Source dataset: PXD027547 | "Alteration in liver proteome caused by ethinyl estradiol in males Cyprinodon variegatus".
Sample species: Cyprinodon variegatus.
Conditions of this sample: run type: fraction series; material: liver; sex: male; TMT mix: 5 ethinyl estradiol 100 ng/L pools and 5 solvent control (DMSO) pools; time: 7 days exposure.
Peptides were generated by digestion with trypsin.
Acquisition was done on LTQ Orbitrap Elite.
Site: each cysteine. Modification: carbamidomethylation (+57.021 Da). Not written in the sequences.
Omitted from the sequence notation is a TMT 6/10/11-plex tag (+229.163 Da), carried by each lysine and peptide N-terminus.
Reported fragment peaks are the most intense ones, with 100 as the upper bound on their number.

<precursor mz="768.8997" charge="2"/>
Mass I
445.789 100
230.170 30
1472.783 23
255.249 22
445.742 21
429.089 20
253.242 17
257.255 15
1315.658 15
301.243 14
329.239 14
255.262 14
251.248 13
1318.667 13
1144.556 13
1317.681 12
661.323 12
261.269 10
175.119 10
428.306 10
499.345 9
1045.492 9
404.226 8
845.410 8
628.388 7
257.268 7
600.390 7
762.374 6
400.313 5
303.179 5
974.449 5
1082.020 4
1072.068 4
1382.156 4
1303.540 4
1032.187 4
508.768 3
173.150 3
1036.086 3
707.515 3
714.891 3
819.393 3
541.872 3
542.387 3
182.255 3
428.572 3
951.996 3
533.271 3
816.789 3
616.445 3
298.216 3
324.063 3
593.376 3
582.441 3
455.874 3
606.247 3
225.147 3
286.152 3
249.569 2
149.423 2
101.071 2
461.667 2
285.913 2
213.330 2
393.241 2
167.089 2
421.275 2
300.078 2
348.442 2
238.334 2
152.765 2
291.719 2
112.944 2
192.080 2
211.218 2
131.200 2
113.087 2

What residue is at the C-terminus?
The residue is arginine (R).

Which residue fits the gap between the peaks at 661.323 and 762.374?
The spacing comes out at 101.051. That corresponds to threonine (T), residue mass 101.048.

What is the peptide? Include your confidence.
VVAEM[Oxidation]TQETGAR
Confidence: 99%

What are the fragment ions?
immonium Q 101.071, y1 175.119, whole tag 230.170, y3-NH3 286.152, a1 301.243, y3 303.179, b1 329.239, a2 400.313, y4 404.226, b2 428.306, b3 499.345, y5 533.271, a4 600.390, b4 628.388, y6 661.323, y7 762.374, y8-CH4SO 845.410, y9-CH4SO 974.449, y10-CH4SO 1045.492, y11-CH4SO 1144.556

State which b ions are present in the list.
b1, b2, b3 and b4.